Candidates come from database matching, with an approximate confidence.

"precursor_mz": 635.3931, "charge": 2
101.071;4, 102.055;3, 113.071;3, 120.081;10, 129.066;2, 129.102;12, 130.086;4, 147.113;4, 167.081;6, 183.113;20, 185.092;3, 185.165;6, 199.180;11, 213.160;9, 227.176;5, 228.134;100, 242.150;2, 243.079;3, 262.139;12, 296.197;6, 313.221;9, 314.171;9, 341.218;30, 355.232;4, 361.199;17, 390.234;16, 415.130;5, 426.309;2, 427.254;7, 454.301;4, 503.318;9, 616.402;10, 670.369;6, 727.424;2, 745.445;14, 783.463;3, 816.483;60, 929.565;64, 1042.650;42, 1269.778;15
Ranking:
1. GAVLLAELLKDK 0.99
PTMs: none
Formula: C58H104N14O17
Calculated mass: 1268.7704 Da
Matched intensity: 84%
From protein: aspartate-semialdehyde dehydrogenase (asd, A0A060HJF8)
Location: 344-355
Taxon: Nitrososphaera viennensis
Observed mass: 1268.772 Da
Order not shown by the fragments: G1-A2
Identified fragments:
147.113 → y1
262.139 → y2
390.234 → y3
503.318 → y4
616.402 → y5
745.445 → y6
816.483 → y7
929.565 → y8
1042.650 → y9
129.066 → b2
228.134 → b3
341.218 → b4
454.301 → b5
129.102 → y1-H2O
130.086 → y1-NH3
101.071 → a2
313.221 → a4
426.309 → a5
1269.778 → precursor
185.165 → int(VL-CO)
199.180 → int(LL-CO)
213.160 → int(VL)
227.176 → int(LL)
314.171 → int(LAE)
427.254 → int(LLAE)
102.055 → imm. E

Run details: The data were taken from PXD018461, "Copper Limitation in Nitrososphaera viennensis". Sample species: Nitrososphaera viennensis EN76. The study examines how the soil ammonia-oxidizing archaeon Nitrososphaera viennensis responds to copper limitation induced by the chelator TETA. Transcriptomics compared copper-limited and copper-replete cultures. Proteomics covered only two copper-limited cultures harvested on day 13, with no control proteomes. Sample details: strain: EN76; material: cells; treatment: copper limitation (TETA chelator); time: 13 days; extract: TRIzol protein extract. The digesting enzyme was trypsin. Note that the instrument was Q Exactive Plus. Charge deconvolution was applied to those fragments whose charge was readable.